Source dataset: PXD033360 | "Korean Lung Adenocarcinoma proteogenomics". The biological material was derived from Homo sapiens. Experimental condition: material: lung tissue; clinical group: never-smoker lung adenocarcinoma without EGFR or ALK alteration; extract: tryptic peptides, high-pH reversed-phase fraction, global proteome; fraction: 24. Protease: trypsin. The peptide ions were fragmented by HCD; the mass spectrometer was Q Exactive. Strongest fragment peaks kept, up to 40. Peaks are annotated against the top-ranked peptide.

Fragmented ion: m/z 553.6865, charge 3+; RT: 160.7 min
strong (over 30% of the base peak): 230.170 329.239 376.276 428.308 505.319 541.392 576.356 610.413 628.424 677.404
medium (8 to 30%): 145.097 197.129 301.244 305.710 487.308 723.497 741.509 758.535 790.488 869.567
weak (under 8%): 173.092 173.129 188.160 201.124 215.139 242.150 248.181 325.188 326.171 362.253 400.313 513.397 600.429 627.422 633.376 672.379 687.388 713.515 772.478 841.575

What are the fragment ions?
ion	m/z
y1 +K(+229.16)	376.276
y2 +E	505.319
y3 +A	576.356
y4 +T	677.404
y5 +L	790.488
b1 +(+229.16)-V	329.239
b2 +V	428.308
b3 +I	541.392
b4 +S	628.424
b5 +L	741.509
b6 +Q	869.567
y2-H2O	487.308
y5-H2O	772.478
b4-H2O	610.413
b5-H2O	723.497
a1	301.244
a2	400.313
a3	513.397
a4	600.429
a5	713.515
a6	841.575
TA-CO internal	145.097
TA internal	173.092
IS-CO internal	173.129
LT-H2O internal	197.129
IS internal	201.124
LT internal	215.139
LQ internal	242.150
cleaved tag	230.170

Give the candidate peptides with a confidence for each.
(+229.16)-VVISLQLTAEK(+229.16) (0.99)

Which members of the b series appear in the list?
b1, b2, b3, b4, b5 and b6.

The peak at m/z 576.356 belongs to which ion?
What appears at m/z 576.356 is y3, namely the last 3 residues (AEK), charge 1+.

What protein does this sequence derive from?
Peroxiredoxin-6 (PRDX6, P30041), residues 163 to 173.

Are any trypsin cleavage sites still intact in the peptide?
Zero.